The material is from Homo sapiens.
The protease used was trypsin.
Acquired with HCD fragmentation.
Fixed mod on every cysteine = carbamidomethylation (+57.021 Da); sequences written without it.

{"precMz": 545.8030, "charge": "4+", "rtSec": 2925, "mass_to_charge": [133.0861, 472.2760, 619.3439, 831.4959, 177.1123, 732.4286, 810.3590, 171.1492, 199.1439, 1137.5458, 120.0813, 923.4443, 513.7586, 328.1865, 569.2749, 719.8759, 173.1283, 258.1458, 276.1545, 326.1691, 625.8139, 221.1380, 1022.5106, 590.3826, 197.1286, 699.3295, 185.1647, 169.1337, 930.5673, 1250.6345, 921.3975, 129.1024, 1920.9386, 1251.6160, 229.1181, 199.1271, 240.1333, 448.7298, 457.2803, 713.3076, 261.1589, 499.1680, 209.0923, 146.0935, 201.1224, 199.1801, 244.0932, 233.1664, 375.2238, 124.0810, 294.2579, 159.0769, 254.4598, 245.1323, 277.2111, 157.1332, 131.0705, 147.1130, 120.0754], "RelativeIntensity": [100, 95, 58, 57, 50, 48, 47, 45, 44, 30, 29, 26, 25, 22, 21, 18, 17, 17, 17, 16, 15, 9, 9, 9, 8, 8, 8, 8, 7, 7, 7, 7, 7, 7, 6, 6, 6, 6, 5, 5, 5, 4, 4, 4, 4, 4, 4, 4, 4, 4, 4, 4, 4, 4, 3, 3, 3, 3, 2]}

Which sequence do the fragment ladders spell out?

Precursor m/z 545.8030, charge 4+, neutral mass 2179.183 Da.

Start at 19.018 (water plus a proton) and follow the y series from the C-terminus:
y1 147.1130: +128.0952 = K
y2 276.1545: +129.0415 = tentatively E
y3 375.2238: +99.0693 = V
y4 472.2760: +97.0522 = P
y5 619.3439: +147.0679 = F
y6 732.4286: +113.0847 = L/I
y7 831.4959: +99.0673 = V
y8 930.5673: +99.0714 = V
Whole peptide (MH+) minus the last y ion: 1249.62 = an unassigned stretch

The b ions, taken from the N-terminus, build up from a proton (1.007):
b2 199.1439: +198.1366 = tentatively V + V
b3 328.1865: +129.0426 = E
b 1137.5458: +809.3593 = an unassigned stretch
b 1250.6345: +113.0887 = L/I

Combined: [198.1366]E[809.3593]LVVLFPV[129.0415]K. These steps give only the mass of each gap. I and L are not distinguished.

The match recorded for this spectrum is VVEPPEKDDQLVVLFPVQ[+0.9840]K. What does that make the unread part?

198.1366 = VV (calculated 198.137)
809.3593 = PPEKDDQ (calculated 809.356)
129.0415 = Q[+0.9840] (calculated 129.043)
The peptide's calculated mass is 2179.178 Da.

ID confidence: near certain, 99%
Peak annotations: 147.1130 -> y1, 276.1545 -> y2, 375.2238 -> y3, 472.2760 -> y4, 619.3439 -> y5, 732.4286 -> y6, 831.4959 -> y7, 930.5673 -> y8, 199.1439 -> b2, 328.1865 -> b3, 1137.5458 -> b10, 569.2749 -> b10^2+, 1250.6345 -> b11, 625.8139 -> b11^2+, 129.1024 -> y1-H2O, 258.1458 -> y2-H2O, 171.1492 -> a2, 169.1337 -> internal PV-CO, 197.1286 -> internal PV, 201.1224 -> internal VE-CO, 229.1181 -> internal VE, 233.1664 -> internal LF-CO, 244.0932 -> internal DQ, 261.1589 -> internal LF, 326.1691 -> internal VEP, 457.2803 -> internal VLFP, 713.3076 -> internal PEKDDQ, 120.0813 -> imm. F